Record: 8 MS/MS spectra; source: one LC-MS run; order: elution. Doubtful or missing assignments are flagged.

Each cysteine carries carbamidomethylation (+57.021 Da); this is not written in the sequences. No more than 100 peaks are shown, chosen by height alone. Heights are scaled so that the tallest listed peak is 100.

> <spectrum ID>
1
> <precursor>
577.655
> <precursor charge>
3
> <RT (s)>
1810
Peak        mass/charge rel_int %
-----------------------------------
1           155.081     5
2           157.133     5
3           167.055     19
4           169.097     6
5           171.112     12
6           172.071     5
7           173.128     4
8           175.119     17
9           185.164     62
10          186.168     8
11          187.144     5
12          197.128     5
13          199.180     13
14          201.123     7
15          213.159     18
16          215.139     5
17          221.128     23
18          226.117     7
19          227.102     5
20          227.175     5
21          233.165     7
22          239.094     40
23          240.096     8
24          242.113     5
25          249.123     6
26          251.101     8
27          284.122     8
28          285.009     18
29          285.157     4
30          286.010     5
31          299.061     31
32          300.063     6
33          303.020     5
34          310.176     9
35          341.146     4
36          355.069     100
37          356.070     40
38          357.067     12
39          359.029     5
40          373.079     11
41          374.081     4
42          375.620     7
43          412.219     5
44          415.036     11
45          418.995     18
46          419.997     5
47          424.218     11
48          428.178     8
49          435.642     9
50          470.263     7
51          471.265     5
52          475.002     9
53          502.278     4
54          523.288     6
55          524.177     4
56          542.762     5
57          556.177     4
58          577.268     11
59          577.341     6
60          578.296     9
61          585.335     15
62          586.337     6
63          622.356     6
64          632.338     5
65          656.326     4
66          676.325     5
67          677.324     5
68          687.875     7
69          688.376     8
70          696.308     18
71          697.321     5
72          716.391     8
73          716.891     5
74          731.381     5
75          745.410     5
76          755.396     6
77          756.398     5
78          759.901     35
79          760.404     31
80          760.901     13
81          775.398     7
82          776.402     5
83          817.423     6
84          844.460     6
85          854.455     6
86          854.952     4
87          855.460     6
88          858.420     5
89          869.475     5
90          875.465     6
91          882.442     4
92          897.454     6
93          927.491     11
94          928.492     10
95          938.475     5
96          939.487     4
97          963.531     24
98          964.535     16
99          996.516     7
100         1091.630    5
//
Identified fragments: no ion series assigned
Leading candidate: unknown
Observed mass: 1729.943 Da

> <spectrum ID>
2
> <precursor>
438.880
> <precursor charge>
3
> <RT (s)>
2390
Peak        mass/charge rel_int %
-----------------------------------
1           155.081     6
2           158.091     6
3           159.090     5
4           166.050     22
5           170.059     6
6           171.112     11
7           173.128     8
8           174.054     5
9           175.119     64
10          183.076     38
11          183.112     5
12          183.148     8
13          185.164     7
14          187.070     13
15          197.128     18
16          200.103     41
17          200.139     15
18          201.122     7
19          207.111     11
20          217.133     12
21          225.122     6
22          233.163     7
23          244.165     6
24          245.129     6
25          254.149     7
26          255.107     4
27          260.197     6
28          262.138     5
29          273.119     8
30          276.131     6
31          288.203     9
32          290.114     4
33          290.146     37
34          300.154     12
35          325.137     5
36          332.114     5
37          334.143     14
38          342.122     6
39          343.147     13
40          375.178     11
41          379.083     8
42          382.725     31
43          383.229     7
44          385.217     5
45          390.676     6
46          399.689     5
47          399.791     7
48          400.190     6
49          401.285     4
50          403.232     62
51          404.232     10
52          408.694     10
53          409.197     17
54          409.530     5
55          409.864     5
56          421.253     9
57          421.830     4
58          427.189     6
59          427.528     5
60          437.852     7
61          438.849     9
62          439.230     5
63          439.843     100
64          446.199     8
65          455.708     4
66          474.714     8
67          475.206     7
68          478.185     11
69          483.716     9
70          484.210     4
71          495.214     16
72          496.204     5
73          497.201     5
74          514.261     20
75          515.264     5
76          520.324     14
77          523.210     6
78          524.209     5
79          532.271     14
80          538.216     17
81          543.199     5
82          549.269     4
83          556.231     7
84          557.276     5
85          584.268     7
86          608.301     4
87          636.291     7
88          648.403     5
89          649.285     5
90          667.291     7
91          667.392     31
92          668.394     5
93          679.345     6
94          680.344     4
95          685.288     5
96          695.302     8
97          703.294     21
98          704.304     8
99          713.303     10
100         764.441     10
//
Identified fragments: y1-NH3+ = 158.091, y1+ = 175.119, b2-NH3+ = 183.076, b2+ = 200.103, y2-NH3+ = 273.119, y2+ = 290.146, y3-H2O+ = 385.217, y3+ = 403.232, y3+ 13C = 404.232, a5+ = 495.214, y4-H2O+ = 514.261, y4-H2O+ 13C = 515.264, b5+ = 523.210, y4+ = 532.271, internal E(+23.96)IFE = 543.199, y9-H2O++ = 549.269, a6+ = 608.301, b6+ = 636.291, y5+ = 679.345, y5+ 13C = 680.344
Leading candidate: AQLGEIFELDR + an aluminium ion in place of three protons (+23.958 Da) (site open)
Reliability: probable
Observed mass: 1313.618 Da

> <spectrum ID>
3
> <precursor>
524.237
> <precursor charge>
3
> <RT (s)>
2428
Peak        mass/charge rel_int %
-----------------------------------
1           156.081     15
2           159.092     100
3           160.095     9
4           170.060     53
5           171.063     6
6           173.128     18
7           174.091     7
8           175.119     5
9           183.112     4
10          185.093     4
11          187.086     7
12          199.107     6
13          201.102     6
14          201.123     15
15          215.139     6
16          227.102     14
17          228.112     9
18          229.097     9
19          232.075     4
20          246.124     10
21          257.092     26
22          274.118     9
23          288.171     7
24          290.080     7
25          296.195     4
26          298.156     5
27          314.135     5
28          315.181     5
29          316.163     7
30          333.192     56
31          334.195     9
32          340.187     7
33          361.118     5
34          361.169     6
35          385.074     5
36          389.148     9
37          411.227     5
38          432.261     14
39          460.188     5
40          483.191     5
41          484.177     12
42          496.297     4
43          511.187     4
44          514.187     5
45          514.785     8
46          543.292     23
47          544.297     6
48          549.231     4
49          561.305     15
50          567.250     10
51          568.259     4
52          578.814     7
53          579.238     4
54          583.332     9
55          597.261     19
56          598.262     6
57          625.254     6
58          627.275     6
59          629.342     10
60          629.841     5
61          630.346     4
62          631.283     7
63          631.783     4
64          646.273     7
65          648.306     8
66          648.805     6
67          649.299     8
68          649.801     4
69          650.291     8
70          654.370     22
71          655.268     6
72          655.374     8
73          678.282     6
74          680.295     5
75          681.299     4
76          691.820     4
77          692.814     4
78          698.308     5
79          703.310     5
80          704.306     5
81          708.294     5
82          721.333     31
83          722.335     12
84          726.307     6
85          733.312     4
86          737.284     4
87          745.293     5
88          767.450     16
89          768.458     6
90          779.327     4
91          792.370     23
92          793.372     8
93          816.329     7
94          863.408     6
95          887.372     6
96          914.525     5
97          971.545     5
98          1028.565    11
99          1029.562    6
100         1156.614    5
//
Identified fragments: no ion series assigned
Leading candidate: not identified
Observed mass: 1569.689 Da

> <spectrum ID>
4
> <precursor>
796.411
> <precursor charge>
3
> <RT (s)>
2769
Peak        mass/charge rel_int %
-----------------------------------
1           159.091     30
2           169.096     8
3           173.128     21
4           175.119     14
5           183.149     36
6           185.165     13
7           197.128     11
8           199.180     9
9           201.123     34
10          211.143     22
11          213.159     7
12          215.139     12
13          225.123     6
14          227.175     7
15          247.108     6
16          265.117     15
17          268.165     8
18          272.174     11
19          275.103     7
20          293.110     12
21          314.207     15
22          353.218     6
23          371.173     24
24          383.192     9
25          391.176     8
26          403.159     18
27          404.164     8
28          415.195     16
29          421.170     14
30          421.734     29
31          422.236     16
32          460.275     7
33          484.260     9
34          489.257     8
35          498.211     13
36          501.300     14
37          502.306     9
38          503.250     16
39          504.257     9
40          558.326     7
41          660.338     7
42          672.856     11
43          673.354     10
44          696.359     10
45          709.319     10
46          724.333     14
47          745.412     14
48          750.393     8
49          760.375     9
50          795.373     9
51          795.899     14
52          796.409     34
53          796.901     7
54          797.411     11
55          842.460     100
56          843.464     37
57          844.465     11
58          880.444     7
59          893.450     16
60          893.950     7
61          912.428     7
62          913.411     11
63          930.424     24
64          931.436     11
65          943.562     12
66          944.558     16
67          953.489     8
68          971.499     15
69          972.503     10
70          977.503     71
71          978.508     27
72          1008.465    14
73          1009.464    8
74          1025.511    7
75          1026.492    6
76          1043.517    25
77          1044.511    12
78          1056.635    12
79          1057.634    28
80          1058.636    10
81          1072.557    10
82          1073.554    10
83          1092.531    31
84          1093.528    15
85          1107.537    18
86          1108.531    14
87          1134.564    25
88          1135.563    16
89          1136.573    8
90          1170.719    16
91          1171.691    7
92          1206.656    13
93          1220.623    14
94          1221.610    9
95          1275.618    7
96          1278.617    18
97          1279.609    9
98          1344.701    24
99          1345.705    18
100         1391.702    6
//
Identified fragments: no ion series assigned
Leading candidate: no confident match
Observed mass: 2386.211 Da

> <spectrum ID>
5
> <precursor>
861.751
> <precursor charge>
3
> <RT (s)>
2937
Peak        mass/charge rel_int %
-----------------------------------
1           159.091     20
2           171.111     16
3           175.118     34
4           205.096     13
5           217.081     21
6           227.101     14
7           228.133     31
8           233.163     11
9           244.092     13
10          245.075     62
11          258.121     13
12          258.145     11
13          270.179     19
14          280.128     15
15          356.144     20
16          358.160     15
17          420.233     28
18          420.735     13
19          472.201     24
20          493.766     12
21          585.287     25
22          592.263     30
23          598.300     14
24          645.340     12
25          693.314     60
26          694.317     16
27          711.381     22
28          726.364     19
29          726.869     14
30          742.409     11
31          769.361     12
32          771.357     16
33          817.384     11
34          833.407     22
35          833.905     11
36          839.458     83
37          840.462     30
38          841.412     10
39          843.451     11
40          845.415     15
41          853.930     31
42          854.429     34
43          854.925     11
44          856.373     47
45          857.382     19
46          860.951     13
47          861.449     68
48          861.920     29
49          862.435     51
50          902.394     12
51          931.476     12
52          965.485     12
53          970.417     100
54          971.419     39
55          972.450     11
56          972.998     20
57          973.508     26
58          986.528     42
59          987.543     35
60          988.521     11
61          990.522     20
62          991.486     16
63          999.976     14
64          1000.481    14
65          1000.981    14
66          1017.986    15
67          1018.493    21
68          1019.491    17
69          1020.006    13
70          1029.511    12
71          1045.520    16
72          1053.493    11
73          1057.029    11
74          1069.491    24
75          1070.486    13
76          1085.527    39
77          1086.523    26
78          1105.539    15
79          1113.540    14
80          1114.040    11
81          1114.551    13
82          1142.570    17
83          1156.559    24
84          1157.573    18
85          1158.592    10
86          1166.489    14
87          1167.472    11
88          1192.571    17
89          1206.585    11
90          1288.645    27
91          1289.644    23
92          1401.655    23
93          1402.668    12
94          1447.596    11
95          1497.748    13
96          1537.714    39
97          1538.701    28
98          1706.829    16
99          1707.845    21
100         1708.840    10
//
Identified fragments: imm W = 159.091, a2+ = 217.081, b2+ = 245.075, y2-H2O+ = 258.145, internal PEE = 356.144, b3+ = 358.160, b4+ = 472.201, b5+ = 585.287, y5+ = 592.263, y6+ = 693.314, y6+ 13C = 694.317, y13++ = 769.361, b6+ = 771.357, y14++ = 833.407, y14++ 13C = 833.905, y7+ = 856.373, y7+ 13C = 857.382, y8+ = 970.417, y8+ 13C = 971.419, y16++ = 999.976, y16++ 13C = 1000.481, y16++ 13C2 = 1000.981, b8-NH3+ = 1029.511, y9+ = 1069.491, y9+ 13C = 1070.486, y18++ = 1113.540, y18++ 13C = 1114.040, y18++ 13C2 = 1114.551, b11+ = 1401.655, b11+ 13C = 1402.668, b12-NH3+ = 1497.748, y13+ = 1537.714
Leading candidate: DEINLWFKPEELVNYTSNS(+27.99)EK
Reliability: uncertain
Not ruled out: DEINLWFKPEELVNYTS(+27.99)NSEK, uncertain
The fragments leave the site open.
Observed mass: 2582.231 Da

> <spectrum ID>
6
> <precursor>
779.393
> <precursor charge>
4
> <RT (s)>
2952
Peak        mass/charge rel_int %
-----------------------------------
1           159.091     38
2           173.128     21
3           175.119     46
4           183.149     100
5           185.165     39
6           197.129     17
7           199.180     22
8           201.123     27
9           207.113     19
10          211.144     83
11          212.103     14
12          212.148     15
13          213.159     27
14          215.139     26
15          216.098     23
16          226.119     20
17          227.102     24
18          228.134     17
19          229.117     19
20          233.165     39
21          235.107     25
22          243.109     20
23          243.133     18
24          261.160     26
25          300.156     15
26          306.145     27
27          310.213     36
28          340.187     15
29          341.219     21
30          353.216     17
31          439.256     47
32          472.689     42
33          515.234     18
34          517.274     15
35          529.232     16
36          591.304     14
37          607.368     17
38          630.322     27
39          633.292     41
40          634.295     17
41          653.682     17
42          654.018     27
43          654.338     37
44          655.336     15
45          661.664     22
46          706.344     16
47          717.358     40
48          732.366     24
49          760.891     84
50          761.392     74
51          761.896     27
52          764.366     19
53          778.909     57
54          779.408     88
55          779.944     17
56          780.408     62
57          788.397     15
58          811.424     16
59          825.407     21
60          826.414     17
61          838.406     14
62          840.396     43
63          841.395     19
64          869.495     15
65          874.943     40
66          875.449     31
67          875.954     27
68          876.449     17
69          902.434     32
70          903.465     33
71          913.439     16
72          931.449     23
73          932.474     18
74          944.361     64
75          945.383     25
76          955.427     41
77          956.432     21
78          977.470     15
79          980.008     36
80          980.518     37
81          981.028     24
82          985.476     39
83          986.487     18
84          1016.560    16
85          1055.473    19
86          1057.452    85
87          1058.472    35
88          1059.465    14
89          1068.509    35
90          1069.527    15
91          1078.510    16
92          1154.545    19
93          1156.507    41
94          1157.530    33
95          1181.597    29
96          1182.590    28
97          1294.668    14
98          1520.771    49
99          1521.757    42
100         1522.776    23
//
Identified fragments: y1+ = 175.119, a2+ = 207.113, b2+ = 235.107, b3+ = 306.145, internal LVP = 310.213, internal PEI = 340.187, internal PIVE = 439.256, y4+ = 517.274, y10++ = 591.304, y17+++ = 653.682, y17+++ 13C = 654.018, y5+ = 654.338, y5+ 13C = 655.336, y13++ = 760.891, y13++ 13C = 761.392, y13++ 13C2 = 761.896, y14++ = 825.407, y7+ = 840.396, y7+ 13C = 841.395, y15++ = 874.943, y15++ 13C = 875.449, y15++ 13C2 = 875.954, y15++ 13C3 = 876.449, b9+ = 944.361, y8+ = 955.427, y8+ 13C = 956.432, y17++ = 980.008, y17++ 13C = 980.518, y17++ 13C2 = 981.028, b10+ = 1057.452, y9+ = 1068.509, b11+ = 1156.507, y10+ = 1181.597, y10+ 13C = 1182.590, y11+ = 1294.668, y13+ = 1520.771
Leading candidate: YAAISQDNGLVPIVEPEILLDGEHNIDR + an aluminium ion in place of three protons (+23.958 Da) (site open)
Reliability: probable
Observed mass: 3113.543 Da

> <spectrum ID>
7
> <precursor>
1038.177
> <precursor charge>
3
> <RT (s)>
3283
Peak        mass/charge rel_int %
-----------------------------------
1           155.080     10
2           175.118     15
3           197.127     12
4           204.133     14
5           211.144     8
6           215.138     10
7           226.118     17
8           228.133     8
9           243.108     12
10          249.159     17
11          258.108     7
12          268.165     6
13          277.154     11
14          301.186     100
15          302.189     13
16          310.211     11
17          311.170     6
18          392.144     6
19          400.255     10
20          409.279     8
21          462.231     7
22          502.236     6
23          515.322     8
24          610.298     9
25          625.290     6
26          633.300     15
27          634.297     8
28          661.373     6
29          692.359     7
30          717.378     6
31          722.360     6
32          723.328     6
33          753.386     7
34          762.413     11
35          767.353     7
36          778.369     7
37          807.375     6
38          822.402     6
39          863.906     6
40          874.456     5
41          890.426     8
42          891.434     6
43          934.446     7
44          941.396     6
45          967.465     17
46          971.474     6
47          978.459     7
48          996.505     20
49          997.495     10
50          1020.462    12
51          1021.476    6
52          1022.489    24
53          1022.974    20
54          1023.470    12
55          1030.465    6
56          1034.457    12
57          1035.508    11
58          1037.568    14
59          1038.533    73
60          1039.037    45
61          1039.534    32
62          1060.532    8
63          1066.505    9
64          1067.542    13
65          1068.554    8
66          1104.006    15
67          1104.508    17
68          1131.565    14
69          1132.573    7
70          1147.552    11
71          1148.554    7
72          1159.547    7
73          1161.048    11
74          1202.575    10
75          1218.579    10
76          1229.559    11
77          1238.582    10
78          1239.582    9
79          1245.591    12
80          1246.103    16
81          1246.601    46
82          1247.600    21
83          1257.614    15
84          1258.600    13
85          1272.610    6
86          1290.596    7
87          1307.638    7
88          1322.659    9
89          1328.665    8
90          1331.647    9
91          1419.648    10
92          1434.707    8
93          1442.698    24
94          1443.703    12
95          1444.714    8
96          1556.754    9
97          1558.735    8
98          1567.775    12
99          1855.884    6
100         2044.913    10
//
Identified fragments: b2+ = 155.080, y2+ = 204.133, b3+ = 268.165, y3+ = 301.186, y3+ 13C = 302.189, internal PVN = 311.170, y4+ = 400.255, internal TNFV = 462.231, y6+ = 661.373, y7+ = 762.413, y9+ = 996.505, b10+ = 1060.532, y10+ = 1067.542, y10+ 13C = 1068.554, b11+ = 1131.565, b11+ 13C = 1132.573, b12-NH3+ = 1229.559, b12+ = 1246.601, b12+ 13C = 1247.600, y11+ = 1257.614, y12+ = 1328.665, y13+ = 1442.698, y13+ 13C = 1443.703, y13+ 13C2 = 1444.714, b15+ = 1556.754, b18+ = 1855.884
Leading candidate: GPLENLADHLADPVNNNAW(+3.99)AYATNFVPGK
Reliability: probable
Molecular formula: C139H206N38O44
Cleavages seen: 16 of 28
Observed mass: 3111.509 Da
Residues whose order the peaks leave open: G1-P2, E4-L10, P13-N15, Y21-A22, N24-F25, G28-K29

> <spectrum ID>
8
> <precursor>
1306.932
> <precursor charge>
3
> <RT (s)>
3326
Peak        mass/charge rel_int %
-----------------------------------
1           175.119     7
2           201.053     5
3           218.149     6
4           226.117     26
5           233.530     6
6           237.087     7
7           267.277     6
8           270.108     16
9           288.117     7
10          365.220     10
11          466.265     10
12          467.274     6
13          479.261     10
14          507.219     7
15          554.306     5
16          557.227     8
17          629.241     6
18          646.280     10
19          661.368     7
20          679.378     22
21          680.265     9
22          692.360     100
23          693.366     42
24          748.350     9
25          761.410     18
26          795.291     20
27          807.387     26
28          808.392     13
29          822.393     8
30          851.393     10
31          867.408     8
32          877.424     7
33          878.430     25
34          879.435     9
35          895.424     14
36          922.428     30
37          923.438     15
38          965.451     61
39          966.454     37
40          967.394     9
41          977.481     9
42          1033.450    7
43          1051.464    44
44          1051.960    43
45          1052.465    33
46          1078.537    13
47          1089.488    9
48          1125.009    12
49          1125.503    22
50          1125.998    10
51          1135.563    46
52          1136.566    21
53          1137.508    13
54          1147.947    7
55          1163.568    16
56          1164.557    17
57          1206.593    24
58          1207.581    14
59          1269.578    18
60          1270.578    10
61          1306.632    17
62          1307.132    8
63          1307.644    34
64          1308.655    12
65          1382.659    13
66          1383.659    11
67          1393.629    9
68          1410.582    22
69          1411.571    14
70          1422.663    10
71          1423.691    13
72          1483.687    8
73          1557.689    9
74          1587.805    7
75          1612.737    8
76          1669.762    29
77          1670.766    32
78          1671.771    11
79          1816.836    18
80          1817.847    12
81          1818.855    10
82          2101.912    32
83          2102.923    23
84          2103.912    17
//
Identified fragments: y2+ = 218.149, internal PGD = 270.108, internal TGE = 288.117, y3+ = 365.220, y4+ = 466.265, internal PGDYGW(+3.99) = 680.265, y6+ = 692.360, y6+ 13C = 693.366, y7+ = 807.387, y7+ 13C = 808.392, y8+ = 878.430, y8+ 13C = 879.435, y9+ = 965.451, y9+ 13C = 966.454, y20++ = 1051.464, y20++ 13C = 1051.960, y20++ 13C2 = 1052.465, y10+ = 1078.537, b11-H2O+ = 1089.488, y21++ = 1125.009, y21++ 13C = 1125.503, y21++ 13C2 = 1125.998, y11+ = 1135.563, y11+ 13C = 1136.566, y12+ = 1206.593, y14+ = 1422.663, y15+ = 1612.737, y16+ = 1669.762, y16+ 13C = 1670.766, y16+ 13C2 = 1671.771, y20+ = 2101.912, y20+ 13C = 2102.923, y20+ 13C2 = 2103.912
Leading candidate: YLGPFSGNSPSYLTGEFPGDYGW(+3.99)DTAGLSADPETFAK
Reliability: uncertain
Observed mass: 3917.774 Da

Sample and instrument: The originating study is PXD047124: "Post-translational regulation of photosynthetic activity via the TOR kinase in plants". Sample: Nicotiana benthamiana. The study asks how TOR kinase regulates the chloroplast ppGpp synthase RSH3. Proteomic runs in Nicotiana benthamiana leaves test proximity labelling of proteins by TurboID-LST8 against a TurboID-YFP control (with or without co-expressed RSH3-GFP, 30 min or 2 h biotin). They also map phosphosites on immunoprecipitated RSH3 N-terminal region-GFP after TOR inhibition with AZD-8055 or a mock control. Experimental condition: material: leaf; treatment: biotin labelling; time: 2 h; extract: streptavidin enrichment of biotinylated proteins. Peptides were produced with trypsin as the protease. Instrument = Q Exactive; fragmentation = HCD.